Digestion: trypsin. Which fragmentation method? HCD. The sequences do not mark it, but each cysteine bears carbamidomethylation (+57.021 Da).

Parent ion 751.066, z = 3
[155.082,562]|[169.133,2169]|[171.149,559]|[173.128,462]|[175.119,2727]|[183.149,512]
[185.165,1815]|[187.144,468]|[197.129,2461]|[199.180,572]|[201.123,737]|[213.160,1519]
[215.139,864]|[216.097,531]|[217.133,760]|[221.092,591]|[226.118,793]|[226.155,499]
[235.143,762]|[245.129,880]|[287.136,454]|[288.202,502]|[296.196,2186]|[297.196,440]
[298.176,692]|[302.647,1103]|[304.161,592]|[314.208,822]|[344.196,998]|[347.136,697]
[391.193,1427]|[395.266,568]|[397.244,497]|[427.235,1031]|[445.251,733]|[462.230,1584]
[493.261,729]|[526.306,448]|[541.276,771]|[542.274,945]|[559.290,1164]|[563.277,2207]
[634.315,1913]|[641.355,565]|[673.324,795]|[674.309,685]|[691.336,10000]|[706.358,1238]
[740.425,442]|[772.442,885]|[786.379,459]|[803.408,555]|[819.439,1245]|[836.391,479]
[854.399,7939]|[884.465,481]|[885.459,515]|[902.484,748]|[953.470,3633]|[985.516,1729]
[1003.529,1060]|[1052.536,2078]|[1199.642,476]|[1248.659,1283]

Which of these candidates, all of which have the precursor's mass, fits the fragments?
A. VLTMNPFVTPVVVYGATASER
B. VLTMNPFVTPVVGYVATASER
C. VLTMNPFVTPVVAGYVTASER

VLTMNPFVTPVVVYGATASER, listed as A.

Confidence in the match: almost certain
Peaks accounted for: {"int. PV-CO": 169.133, "int. VT-CO": 173.128, "y1": 175.119, "a2": 185.165, "int. LT-CO": 187.144, "int. PV": 197.129, "int. VT": 201.123, "b2": 213.160, "int. LT": 215.139, "int. PF-CO": 217.133, "int. YG": 221.092, "int. PF": 245.129, "y2-NH3": 287.136, "b3-H2O": 296.196, "int. VTP": 298.176, "y2": 304.161, "b3": 314.208, "int. PFV": 344.196, "int. TMN": 347.136, "y3": 391.193, "int. PVVV": 395.266, "int. VTPV": 397.244, "b4-H2O": 427.235, "b4": 445.251, "y4": 462.230, "b5-H2O": 541.276, "b5": 559.290, "y5": 563.277, "y6": 634.315, "y7-H2O": 673.324, "y7-NH3": 674.309, "y7": 691.336, "b7-NH3": 786.379, "b7": 803.408, "y8-H2O": 836.391, "y8": 854.399, "b8-H2O": 884.465, "b8-NH3": 885.459, "b8": 902.484, "y9": 953.470, "b9-H2O": 985.516, "b9": 1003.529, "y10": 1052.536, "b11": 1199.642, "y12": 1248.659}